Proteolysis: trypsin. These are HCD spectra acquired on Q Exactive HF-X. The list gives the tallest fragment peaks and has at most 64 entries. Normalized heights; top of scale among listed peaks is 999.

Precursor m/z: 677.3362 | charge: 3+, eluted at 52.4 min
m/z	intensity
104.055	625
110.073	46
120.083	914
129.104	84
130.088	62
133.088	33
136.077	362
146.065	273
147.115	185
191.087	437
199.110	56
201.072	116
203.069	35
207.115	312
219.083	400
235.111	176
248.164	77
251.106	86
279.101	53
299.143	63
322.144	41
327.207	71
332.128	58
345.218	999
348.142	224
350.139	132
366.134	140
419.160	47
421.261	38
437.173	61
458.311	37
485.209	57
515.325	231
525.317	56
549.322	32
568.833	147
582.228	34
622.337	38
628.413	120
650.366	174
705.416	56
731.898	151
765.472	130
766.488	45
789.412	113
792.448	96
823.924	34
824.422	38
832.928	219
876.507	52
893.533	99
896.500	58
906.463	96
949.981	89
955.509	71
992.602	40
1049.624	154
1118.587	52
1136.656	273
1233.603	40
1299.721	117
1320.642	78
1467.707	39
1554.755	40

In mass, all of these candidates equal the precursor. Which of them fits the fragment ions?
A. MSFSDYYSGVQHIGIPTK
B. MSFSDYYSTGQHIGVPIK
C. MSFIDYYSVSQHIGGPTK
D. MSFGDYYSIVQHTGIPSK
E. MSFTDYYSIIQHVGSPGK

MSFSDYYSGVQHIGIPTK, candidate A. Counting the matched b and y ions gives 20 for A, 13 for B, 7 for C, 5 for D and 6 for E.

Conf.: firm
Marked peaks: 104.06 M immonium | 110.07 H immonium | 120.08 F immonium | 129.10 y1-H2O+ | 130.09 y1-NH3+ | 136.08 Y immonium | 147.12 y1+ | 191.09 a2+ | 199.11 internal-PT | 201.07 b2-H2O+ | 203.07 internal-SD | 207.12 internal-SF-CO | 219.08 b2+ | 235.11 internal-SF | 248.16 y2+ | 251.11 internal-YS | 279.10 internal-DY | 322.14 internal-SFS | 327.21 y3-H2O+ | 332.13 internal-FSD-H2O | 345.22 y3+ | 348.14 b3-H2O+ | 350.14 internal-FSD | 366.13 internal-SDY | 421.26 internal-HIGI | 437.17 internal-SFSD | 515.33 y5+ | 525.32 y10++ | 568.83 y11++ | 628.41 y6+ | 650.37 y12++ | 731.90 y13++ | 765.47 y7+ | 789.41 y14++ | 823.92 y15-H2O++ | 824.42 y15-NH3++ | 832.93 y15++ | 876.51 y8-NH3+ | 893.53 y8+ | 906.46 y16++ | 949.98 y17++ | 992.60 y9+ | 1049.62 y10+ | 1136.66 y11+ | 1299.72 y12+